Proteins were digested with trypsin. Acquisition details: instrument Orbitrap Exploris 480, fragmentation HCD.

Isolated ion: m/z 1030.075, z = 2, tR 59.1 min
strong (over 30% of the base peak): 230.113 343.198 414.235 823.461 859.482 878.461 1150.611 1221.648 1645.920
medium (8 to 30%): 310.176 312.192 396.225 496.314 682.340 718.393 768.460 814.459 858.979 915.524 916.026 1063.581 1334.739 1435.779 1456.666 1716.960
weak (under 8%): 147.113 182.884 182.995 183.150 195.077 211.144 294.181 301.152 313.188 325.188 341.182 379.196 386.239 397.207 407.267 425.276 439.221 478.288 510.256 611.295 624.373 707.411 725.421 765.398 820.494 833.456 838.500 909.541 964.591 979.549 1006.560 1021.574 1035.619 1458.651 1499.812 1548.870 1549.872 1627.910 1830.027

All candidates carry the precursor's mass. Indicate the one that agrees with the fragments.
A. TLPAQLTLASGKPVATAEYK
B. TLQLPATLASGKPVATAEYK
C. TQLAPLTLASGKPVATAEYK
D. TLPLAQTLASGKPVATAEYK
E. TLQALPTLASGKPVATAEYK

Answer: C
For the b and y ions, the match counts are 22 for A, 23 for B, 28 for C, 23 for D and 26 for E.

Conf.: 99%
Labelled peaks:
- 147.113: y1+
- 310.176: y2+
- 439.221: y3+
- 510.256: y4+
- 682.340: y6+
- 878.461: y8+
- 1006.560: y9+
- 1063.581: y10+
- 1150.611: y11+
- 1221.648: y12+
- 1334.739: y13+
- 1435.779: y14+
- 718.393: y14++
- 1548.870: y15+
- 1645.920: y16+
- 823.461: y16++
- 1716.960: y17+
- 858.979: y17++
- 1830.027: y18+
- 915.524: y18++
- 979.549: y19++
- 230.113: b2+
- 343.198: b3+
- 414.235: b4+
- 624.373: b6+
- 725.421: b7+
- 838.500: b8+
- 909.541: b9+
- 1627.910: y16-H2O+
- 814.459: y16-H2O++
- 325.188: b3-H2O+
- 396.225: b4-H2O+
- 397.207: b4-NH3+
- 707.411: b7-H2O+
- 820.494: b8-H2O+
- 386.239: a4+
- 1021.574: precursor-NH3++
- 183.150: PL-CO internal
- 211.144: PL internal
- 294.181: PLT-H2O internal
- 312.192: PLT internal
- 313.188: QLA internal
- 425.276: PLTL internal
- 496.314: PLTLA internal
- 859.482: y17++ 13C
- 916.026: y18++ 13C
- 1549.872: y15+ 13C